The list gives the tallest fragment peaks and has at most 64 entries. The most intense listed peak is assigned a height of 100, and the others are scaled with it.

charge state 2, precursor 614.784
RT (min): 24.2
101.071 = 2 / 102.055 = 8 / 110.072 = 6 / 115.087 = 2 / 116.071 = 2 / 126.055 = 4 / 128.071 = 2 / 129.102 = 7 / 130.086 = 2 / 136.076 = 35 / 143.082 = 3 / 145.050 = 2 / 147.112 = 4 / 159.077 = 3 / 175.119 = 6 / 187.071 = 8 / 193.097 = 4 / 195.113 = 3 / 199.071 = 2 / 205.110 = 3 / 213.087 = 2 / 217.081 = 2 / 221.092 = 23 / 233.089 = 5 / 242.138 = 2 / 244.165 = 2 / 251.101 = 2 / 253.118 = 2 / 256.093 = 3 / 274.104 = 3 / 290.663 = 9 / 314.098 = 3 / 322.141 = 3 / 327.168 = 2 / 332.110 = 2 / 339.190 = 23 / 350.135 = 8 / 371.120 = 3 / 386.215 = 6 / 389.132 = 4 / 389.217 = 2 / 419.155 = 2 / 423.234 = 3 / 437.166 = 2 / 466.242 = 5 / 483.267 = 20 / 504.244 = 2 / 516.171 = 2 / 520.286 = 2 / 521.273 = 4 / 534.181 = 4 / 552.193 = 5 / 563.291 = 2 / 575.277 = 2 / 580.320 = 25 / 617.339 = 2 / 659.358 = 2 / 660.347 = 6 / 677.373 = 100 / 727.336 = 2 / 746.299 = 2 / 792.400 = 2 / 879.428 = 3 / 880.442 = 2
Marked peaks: 175.12 (y1 +R) | 386.22 (y3 +PN) | 483.27 (y4 +P) | 580.32 (y5 +P) | 290.66 (y5++) | 677.37 (y6 +P) | 339.19 (y6++) | 792.40 (y7 +D) | 879.43 (y8 +S) | 221.09 (b2 +YG) | 350.14 (b3 +E) | 437.17 (b4 +S) | 552.19 (b5 +D) | 746.30 (b7 +PP) | 466.24 (y4-NH3) | 563.29 (y5-NH3) | 660.35 (y6-NH3) | 419.16 (b4-H2O) | 534.18 (b5-H2O) | 193.10 (a2) | 322.14 (a3) | 159.08 (int(GE-CO)) | 187.07 (int(GE)) | 195.11 (int(PP)) | 199.07 (int(ES-H2O)) | 213.09 (int(DP)) | 217.08 (int(ES)) | 256.09 (int(GES-H2O)) | 274.10 (int(GES)) | 314.10 (int(ESD-H2O)) | 332.11 (int(ESD)) | 389.13 (int(GESD)) | 389.22 (int(PPPP)) | 102.06 (imm E) | 136.08 (imm Y)
Leading candidate: YGESDPPPPNR (99%)
Modified residues: none
Formula: C53H77N15O19
Monoisotopic mass: 1227.5520 Da
Bond coverage: 8 of 10
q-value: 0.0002

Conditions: Taxon: Drosophila melanogaster. The protease used was trypsin. Fragment spectra were generated by HCD and measured on Q Exactive.